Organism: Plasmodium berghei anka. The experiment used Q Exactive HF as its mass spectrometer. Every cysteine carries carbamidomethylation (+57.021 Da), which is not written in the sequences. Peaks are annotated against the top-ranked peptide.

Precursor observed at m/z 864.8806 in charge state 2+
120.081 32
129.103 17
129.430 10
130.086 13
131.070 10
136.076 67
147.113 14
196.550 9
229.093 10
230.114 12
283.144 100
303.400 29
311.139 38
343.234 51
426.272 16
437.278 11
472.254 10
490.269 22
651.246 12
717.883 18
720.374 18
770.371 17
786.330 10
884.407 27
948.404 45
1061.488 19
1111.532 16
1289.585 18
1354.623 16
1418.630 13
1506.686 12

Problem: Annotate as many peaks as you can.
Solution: y1 = 147.113, y3 = 343.234, y4 = 490.269, y8 = 948.404, y9 = 1061.488, y11 = 1289.585, y12 = 1418.630, b2 = 311.139, y1-H2O = 129.103, y1-NH3 = 130.086, y4-CH4SO = 426.272, y4-H2O = 472.254, y7-CH4SO = 770.371, y8-CH4SO = 884.407, y10-CH4SO = 1111.532, y12-CH4SO = 1354.623, b5-NH3 = 651.246, a2 = 283.144, int. NN = 229.093, immonium F = 120.081, immonium Y = 136.076

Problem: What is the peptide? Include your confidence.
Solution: YFENNLNNDDM(ox)PVK [0.99]

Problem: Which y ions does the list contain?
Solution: y1, y3, y4, y8, y9, y11 and y12.